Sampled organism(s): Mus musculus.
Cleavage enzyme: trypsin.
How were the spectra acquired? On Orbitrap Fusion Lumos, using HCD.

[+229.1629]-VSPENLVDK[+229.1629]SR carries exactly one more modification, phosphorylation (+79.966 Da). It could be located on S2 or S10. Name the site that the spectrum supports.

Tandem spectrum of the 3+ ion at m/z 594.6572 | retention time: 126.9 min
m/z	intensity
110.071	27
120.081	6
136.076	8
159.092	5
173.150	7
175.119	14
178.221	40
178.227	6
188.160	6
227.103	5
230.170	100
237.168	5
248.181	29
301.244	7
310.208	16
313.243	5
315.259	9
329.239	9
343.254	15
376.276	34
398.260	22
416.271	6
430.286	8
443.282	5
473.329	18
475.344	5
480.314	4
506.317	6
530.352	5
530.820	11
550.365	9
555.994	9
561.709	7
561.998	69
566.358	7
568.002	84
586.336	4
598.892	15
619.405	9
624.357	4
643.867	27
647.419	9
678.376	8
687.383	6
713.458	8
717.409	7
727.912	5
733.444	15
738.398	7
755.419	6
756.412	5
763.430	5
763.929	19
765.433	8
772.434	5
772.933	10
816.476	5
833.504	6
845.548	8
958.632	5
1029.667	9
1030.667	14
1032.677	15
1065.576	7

S2 bears the modification, and the peptide is [+229.1629]-VS[+79.9663]PENLVDK[+229.1629]SR. It is S2, and not S10, that fits y3²⁺ at 310.208, y7²⁺ at 530.820 and y9²⁺ at 643.867.

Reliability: 99%
Assigned peaks:
| m/z | ion |
|---|---|
| 230.170 | intact tag |
| 561.998 | precursor-H3PO4³⁺ |
| 643.867 | y9²⁺ |
| 398.260 | b2-H3PO4 |
| 310.208 | y3²⁺ |
| 175.119 | y1 |
| 530.820 | y7²⁺ |
| 329.239 | b1 |
| 619.405 | y3 |
| 678.376 | y10-H3PO4²⁺ |
| 717.409 | y4-NH3 |
| 301.244 | a1 |
| 738.398 | b5-H3PO4 |
| 1065.576 | b8-H3PO4 |
| 833.504 | y5 |
| 816.476 | y5-NH3 |
| 586.336 | y8-H2O²⁺ |
| 624.357 | b4-H3PO4 |